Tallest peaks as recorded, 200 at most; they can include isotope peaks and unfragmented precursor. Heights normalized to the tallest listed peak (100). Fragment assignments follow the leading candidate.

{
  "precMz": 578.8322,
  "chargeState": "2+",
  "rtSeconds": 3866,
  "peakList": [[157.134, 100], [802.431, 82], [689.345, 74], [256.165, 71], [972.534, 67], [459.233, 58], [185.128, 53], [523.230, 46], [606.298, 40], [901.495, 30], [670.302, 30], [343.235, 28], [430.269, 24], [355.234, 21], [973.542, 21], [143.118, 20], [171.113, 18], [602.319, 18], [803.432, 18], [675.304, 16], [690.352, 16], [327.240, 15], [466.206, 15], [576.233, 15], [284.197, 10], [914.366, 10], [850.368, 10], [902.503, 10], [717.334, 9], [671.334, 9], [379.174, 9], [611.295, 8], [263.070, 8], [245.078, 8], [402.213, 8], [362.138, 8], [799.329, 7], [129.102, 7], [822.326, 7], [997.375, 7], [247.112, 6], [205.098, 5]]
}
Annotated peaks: 343.235 y_3, 430.269 y_4, 602.319 y_6, 689.345 y_7, 802.431 y_8, 901.495 y_9, 972.534 y_10, 185.128 b_2, 256.165 b_3, 355.234 b_4, 129.102 y_1-18, 671.334 y_7-18, 157.134 a_2, 327.240 a_4, 143.118 int AV-28, 171.113 int AV, 284.197 int IAV, 690.352 y_7+i, 803.432 y_8+i, 902.503 y_9+i, 973.542 y_10+i
Peptide: AIAVLSGDSPVK (confidence 0.99)
Mods: none
Molecular formula: C51H89N13O17
Calculated monoisotopic mass: 1155.6499 Da
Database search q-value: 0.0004
From protein: Superoxide dismutase [Cu-Zn] (BV898_17930, A0A9X6NIG7)
Observed mass: 1155.650 Da

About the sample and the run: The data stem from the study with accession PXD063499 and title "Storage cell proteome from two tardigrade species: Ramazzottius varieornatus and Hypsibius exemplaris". The study covers Ramazzottius varieornatus and Hypsibius exemplaris. Two tardigrade species with different desiccation tolerance were compared by proteomics of their isolated storage cells, aiming to identify protein differences that could explain the tolerance disparity. Storage cells were isolated from starved adult animals of each species. Conditions of this sample: material: storage cells; treatment: starved 48 h. Protein digestion was performed with trypsin. Instrument = Orbitrap Exploris 480; fragmentation = HCD.